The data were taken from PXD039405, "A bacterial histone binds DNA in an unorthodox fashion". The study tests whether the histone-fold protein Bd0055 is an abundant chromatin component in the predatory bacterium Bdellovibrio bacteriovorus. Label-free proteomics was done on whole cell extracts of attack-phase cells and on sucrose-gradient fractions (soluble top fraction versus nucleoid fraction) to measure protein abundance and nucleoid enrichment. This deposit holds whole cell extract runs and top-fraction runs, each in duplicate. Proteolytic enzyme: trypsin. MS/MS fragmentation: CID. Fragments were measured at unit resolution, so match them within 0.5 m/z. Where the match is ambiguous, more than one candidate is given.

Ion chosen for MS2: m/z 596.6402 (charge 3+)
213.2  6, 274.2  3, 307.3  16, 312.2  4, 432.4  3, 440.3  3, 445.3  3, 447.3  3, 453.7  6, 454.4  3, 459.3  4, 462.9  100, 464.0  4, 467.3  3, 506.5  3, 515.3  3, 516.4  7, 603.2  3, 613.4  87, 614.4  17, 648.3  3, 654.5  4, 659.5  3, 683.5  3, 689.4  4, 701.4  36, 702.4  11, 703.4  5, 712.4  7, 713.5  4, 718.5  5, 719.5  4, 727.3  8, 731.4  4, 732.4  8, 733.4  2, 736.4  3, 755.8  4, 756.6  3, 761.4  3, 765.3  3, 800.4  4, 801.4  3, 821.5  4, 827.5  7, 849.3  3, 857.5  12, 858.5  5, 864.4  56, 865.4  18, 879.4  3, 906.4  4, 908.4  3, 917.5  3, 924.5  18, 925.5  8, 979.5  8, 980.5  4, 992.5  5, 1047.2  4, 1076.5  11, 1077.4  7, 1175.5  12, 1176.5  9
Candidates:
- KFFDYYPDVPANAIK (99%)
Modifications: none; Chemical formula: C87H122N18O23; Calculated monoisotopic mass: 1786.8930 Da; Error: +3.2 ppm; Explained intensity: 70%; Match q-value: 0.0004; Species: Bdellovibrio bacteriovorus; Residues the ladder does not order: K1-Y5, N12-K15
Assigned peaks:
445.3: y4
516.4: y5
613.4: y6
307.3: y6++
712.4: y7
827.5: y8
924.5: y9
462.9: y9++
701.4: b5
864.4: b6
1076.5: b8
1175.5: b9
614.4: y6 iso1
702.4: b5 iso1
713.5: y7 iso1
865.4: b6 iso1
925.5: y9 iso1
1077.4: b8 iso1
1176.5: b9 iso1